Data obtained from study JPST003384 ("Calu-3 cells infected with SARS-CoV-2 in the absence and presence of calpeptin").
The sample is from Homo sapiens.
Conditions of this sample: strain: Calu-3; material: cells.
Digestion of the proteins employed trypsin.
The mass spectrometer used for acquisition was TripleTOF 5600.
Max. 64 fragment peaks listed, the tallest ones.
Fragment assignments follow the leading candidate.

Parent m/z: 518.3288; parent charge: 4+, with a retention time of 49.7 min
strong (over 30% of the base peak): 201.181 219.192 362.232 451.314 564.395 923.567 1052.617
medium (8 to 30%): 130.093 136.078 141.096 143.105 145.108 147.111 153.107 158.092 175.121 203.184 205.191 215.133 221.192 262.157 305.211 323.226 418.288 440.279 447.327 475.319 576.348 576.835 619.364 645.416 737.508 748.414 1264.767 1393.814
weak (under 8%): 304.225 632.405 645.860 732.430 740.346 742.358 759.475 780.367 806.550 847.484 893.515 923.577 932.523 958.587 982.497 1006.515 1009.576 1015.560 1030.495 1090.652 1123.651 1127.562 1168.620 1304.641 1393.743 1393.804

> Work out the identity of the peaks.
305.211 (cleaved tag), 451.314 (y1), 564.395 (y2), 576.348 (b5++), 737.508 (b1), 923.577 (b3), 1052.617 (b4), 1264.767 (b6), 1393.814 (b7)

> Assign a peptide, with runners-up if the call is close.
{"[iTRAQ8plex]-K[iTRAQ8plex]ADEVLEILK[iTRAQ8plex]": "confident, 99%"}

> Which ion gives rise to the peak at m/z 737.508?
The identity of the m/z 737.508 peak is b1: the first residue (K), charge 1+.